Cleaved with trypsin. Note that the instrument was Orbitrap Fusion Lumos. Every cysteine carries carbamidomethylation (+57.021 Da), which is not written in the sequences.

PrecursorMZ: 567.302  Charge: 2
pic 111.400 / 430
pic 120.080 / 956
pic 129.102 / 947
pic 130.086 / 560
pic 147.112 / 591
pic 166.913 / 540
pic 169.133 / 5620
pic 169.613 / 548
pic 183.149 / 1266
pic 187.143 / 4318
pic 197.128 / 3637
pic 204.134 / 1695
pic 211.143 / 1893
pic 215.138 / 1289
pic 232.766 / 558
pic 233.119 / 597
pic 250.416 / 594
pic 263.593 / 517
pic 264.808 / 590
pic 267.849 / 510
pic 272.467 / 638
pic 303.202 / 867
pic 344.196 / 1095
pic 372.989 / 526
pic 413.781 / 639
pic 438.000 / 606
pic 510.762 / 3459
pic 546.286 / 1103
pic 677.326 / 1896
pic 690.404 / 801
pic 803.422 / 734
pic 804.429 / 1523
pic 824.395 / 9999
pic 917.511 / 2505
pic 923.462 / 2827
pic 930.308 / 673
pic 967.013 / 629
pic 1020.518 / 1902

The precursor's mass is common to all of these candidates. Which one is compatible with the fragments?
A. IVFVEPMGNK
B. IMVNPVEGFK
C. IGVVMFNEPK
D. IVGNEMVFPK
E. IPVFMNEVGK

It is E, IPVFMNEVGK.

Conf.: 0.99
Fragment matches: y1 = 147.112 | y2 = 204.134 | y3 = 303.202 | y5 = 546.286 | y6 = 677.326 | y7 = 824.395 | y8 = 923.462 | y9 = 1020.518 | y9^2 = 510.762 | b2 = 211.143 | y1-H2O = 129.102 | y1-NH3 = 130.086 | a2 = 183.149 | int PV-CO = 169.133 | int PV = 197.128 | int PVF = 344.196 | imm F = 120.080